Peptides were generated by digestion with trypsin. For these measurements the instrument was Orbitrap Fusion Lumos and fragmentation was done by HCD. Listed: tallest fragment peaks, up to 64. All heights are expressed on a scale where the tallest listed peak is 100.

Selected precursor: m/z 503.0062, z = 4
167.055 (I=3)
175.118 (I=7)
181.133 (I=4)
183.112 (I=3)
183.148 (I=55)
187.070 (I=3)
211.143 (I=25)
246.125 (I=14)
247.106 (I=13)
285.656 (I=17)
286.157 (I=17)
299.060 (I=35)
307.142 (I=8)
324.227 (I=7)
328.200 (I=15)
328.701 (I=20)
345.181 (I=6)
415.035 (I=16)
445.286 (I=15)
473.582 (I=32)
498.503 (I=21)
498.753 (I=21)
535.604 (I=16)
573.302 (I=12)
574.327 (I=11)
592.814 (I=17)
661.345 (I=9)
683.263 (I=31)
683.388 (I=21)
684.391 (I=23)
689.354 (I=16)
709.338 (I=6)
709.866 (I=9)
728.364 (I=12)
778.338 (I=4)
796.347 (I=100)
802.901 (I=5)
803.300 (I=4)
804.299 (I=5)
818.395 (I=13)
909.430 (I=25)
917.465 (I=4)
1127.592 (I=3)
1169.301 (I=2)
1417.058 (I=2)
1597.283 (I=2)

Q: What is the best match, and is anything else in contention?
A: QYLGEPHGPLVEDEAAKR [99%]

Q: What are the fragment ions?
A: 175.118 is y1+; 345.181 is y6++; 445.286 is y4+; 473.582 is y13+++; 498.503 is prec-H2O++++; 498.753 is prec-NH3++++; 535.604 is y15+++; 573.302 is y16+++; 574.327 is y5+; 592.814 is y11++; 661.345 is y12++; 689.354 is y6+; 709.338 is b13-H2O++; 709.866 is y13++; 802.901 is y15++; 818.395 is y7+; 909.430 is b17-NH3++; 917.465 is y8+; 1127.592 is y10+

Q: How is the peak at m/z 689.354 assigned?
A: Assignment for m/z 689.354: y6+, i.e. the last 6 residues (DEAAKR), charge 1+.